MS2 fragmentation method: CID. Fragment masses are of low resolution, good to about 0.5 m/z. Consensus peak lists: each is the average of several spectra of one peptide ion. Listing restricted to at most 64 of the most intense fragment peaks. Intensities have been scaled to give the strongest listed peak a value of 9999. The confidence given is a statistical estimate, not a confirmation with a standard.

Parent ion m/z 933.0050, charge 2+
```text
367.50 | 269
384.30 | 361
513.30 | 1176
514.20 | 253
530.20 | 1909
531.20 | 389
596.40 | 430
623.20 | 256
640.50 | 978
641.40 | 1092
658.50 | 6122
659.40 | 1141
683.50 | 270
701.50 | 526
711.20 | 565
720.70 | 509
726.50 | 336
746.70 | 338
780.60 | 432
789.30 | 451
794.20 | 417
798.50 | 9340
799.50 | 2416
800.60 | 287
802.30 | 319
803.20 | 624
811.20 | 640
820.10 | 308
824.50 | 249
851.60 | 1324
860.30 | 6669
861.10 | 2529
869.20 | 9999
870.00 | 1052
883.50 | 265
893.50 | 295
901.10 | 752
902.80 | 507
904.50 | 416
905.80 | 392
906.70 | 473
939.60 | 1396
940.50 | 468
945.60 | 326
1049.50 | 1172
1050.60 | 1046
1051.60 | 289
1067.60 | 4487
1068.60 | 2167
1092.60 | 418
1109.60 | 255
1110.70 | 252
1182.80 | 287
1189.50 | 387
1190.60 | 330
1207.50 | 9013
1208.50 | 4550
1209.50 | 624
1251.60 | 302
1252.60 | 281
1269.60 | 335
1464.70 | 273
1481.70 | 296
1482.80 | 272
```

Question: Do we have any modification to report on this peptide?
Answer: None.

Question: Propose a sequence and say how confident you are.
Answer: VQRLVSDFFDGRALNK [99%]

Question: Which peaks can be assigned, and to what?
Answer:
384.30 → b3
596.40 → b5
640.50 → y6-H2O
641.40 → y6-NH3
658.50 → y6
659.40 → y6 isotope
683.50 → b6
780.60 → b7-H2O
798.50 → b7
799.50 → b7 isotope
860.30 → b15++
883.50 → y15++
945.60 → b8
1049.50 → y9-H2O
1067.60 → y9
1068.60 → y9 isotope
1092.60 → b9
1182.80 → y10
1189.50 → b10-H2O
1207.50 → b10
1208.50 → b10 isotope
1251.60 → y11-H2O
1269.60 → y11
1464.70 → y13-NH3
1481.70 → y13
1482.80 → y13 isotope

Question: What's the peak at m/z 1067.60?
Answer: The peak at m/z 1067.60 belongs to y9, i.e. the last 9 residues (FFDGRALNK), charge 1+.

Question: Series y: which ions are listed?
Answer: y6, y9, y10, y11, y13 and y15.